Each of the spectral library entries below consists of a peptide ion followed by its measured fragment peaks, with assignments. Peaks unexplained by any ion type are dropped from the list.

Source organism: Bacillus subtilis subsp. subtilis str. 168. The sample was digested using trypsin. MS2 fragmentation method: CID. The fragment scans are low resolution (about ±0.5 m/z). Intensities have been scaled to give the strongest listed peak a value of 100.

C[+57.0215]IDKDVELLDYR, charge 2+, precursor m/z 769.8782
246.1	15	a(2)
338.2	98	y(2)
615.4	14	b(5)-NH3
632.4	22	b(5)
633.5	31	y(10) 2+
679.4	21	y(5)
731.4	16	b(6)
760.7	100	parent-H2O 2+
808.5	27	y(6)
809.6	12	y(6) isotope
907.5	46	y(7)
908.6	21	y(7) isotope
1022.6	44	y(8)
1023.7	27	y(8) isotope
1086.5	12	b(9)
1150.8	24	y(9)
1183.7	14	b(10)-H2O
1184.6	18	b(10)-NH3
1201.7	69	b(10)
1202.7	43	b(10) isotope
1265.8	22	y(10)
1266.7	17	y(10) isotope
ID confidence: 99%

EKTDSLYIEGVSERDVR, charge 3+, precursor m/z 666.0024
240.1	4	b(2)-H2O
274.2	32	y(2)
456.2	3	b(4)-H2O
459.6	4	y(8) 2+
524.0	2	y(9) 2+
718.7	8	y(12) 2+
762.2	14	y(13) 2+
819.7	14	y(14) 2+
853.3	100	b(15)-H2O 2+ or b(15)-NH3 2+
862.2	43	b(15) 2+
870.3	47	y(15) 2+
ID confidence: 99%